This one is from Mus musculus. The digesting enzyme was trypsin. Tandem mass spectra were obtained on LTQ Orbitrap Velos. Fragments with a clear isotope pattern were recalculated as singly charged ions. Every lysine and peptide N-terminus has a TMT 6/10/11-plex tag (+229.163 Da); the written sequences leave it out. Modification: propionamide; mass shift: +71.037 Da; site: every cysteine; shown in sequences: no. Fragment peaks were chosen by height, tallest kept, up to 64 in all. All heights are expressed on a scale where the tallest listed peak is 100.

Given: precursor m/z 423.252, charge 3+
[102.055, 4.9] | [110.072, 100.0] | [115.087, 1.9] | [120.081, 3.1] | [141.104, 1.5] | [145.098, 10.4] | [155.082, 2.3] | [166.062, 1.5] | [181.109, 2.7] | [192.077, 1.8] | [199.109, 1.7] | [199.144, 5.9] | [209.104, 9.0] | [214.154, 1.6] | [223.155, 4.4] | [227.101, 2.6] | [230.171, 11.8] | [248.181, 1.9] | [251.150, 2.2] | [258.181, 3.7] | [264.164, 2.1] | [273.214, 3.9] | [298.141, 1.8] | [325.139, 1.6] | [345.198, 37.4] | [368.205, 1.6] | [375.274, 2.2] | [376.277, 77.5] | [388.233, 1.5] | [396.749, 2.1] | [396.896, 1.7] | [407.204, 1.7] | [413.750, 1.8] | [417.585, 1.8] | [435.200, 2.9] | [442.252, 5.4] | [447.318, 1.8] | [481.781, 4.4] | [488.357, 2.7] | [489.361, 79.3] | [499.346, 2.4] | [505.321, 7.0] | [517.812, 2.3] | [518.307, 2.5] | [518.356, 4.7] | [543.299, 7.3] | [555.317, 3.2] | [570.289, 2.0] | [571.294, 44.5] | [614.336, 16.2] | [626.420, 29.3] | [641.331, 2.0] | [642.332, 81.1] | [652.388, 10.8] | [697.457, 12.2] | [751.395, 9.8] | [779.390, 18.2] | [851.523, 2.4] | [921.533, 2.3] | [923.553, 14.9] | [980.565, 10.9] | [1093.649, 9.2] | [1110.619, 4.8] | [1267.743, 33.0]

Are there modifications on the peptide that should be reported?
No, nothing to report.

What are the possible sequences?
* DPEAHIK	confident

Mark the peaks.
102.06: imm. E; 110.07: imm. H; 181.11: AH-CO internal; 199.11: PE-CO internal; 209.10: AH internal; 223.16: HI-CO internal; 227.10: PE internal; 230.17: cleaved tag; 251.15: HI internal; 298.14: PEA internal; 345.20: b1; 376.28: y1; 413.75: y5^2; 435.20: PEAH internal; 442.25: b2; 489.36: y2; 543.30: a3; 571.29: b3; 614.34: a4; 626.42: y3; 642.33: b4; 697.46: y4; 751.40: a5; 779.39: b5; 923.55: y6; 1267.74: prec

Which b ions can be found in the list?
b1, b2, b3, b4 and b5.